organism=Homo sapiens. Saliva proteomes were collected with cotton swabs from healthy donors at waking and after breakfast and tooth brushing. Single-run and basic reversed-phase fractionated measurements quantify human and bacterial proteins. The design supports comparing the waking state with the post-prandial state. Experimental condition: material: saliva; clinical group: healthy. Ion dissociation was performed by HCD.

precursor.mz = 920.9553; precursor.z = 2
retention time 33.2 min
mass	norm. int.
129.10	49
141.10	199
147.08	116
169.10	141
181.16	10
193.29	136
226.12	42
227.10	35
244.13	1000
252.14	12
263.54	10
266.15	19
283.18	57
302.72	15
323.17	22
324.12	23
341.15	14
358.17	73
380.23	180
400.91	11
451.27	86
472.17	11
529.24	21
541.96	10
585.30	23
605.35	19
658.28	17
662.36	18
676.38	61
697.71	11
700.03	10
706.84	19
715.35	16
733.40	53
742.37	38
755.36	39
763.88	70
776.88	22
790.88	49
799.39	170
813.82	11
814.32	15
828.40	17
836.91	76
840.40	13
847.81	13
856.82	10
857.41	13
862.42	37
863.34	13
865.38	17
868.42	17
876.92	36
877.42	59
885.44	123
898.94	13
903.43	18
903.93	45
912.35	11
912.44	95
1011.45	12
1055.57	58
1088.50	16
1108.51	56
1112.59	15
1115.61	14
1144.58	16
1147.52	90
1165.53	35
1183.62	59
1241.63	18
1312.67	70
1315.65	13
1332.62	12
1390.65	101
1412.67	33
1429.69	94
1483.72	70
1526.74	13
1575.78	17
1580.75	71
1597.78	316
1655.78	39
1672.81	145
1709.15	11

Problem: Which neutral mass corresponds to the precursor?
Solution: M = (m/z − 1.00728) × 2 = 1839.896 Da.

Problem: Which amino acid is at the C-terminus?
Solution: Q, glutamine.

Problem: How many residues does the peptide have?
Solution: The peptide has 18 residues.

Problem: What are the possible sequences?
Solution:
1. APPGKPQGPPQQEGNNPQ (confidence 99%)

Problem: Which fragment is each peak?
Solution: 147.08 y1; 244.13 y2; 358.17 y3; 529.24 y5; 658.28 y6; 1011.45 y9; 1108.51 y10; 1165.53 y11; 1390.65 y13; 1672.81 y16; 836.91 y16^2+; 885.44 y17^2+; 169.10 b2; 266.15 b3; 323.17 b4; 451.27 b5; 676.38 b7; 733.40 b8; 1055.57 b11; 1183.62 b12; 1312.67 b13; 1483.72 b15; 742.37 b15^2+; 1597.78 b16; 799.39 b16^2+; 226.12 y2-H2O; 227.10 y2-NH3; 341.15 y3-NH3; 1147.52 y11-H2O; 1655.78 y16-NH3; 828.40 y16-NH3^2+; 876.92 y17-NH3^2+; 1580.75 b16-NH3; 790.88 b16-NH3^2+; 141.10 a2; 912.44 precursor-NH3^2+; 252.14 int PPG; 283.18 int PGK; 380.23 int PPGK; 605.35 int PPGKPQ; 877.42 y17-NH3^2+ M+1

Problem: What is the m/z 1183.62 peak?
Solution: The ion at m/z 1183.62 is b12, corresponding to the first 12 residues (APPGKPQGPPQQ), charge 1+.